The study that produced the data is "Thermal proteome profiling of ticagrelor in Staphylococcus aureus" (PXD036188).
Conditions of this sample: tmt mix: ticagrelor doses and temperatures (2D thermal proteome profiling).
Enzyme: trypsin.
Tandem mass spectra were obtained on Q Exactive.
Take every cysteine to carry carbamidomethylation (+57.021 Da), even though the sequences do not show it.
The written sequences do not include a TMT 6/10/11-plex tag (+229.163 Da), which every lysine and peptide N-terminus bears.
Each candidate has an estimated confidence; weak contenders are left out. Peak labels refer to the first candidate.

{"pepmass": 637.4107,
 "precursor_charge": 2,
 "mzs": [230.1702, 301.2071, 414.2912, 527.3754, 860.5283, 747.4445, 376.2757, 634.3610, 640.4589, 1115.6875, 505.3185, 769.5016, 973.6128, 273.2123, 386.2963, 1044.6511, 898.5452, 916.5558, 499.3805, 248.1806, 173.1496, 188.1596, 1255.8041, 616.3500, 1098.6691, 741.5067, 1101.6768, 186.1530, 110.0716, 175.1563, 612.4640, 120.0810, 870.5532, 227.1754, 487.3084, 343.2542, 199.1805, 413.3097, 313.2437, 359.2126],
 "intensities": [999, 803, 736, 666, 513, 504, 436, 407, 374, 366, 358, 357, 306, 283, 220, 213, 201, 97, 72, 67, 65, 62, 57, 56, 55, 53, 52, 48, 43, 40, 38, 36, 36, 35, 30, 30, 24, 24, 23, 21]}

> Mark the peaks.
* 199.1805 = int. IL-CO
* 227.1754 = int. IL
* 230.1702 = tag ion
* 273.2123 = a1
* 301.2071 = b1
* 376.2757 = y1
* 386.2963 = a2
* 414.2912 = b2
* 487.3084 = y6 2+
* 499.3805 = a3
* 505.3185 = y2
* 527.3754 = b3
* 612.4640 = a4
* 616.3500 = y3-H2O
* 634.3610 = y3
* 640.4589 = b4
* 741.5067 = a5
* 747.4445 = y4
* 769.5016 = b5
* 860.5283 = y5
* 870.5532 = a6
* 898.5452 = b6
* 973.6128 = y6

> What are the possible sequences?
AILLEEK
Probability correct: 99%

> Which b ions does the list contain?
b1, b2, b3, b4, b5 and b6.

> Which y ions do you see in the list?
y1, y2, y3, y4, y5 and y6.

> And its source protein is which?
Phosphoenolpyruvate-protein phosphotransferase (ptsI, P51183), residues 406 to 412 (shared; other genes: 3).

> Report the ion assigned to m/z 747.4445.
Identity of m/z 747.4445: y4 - the last 4 residues (LEEK), charge 1+.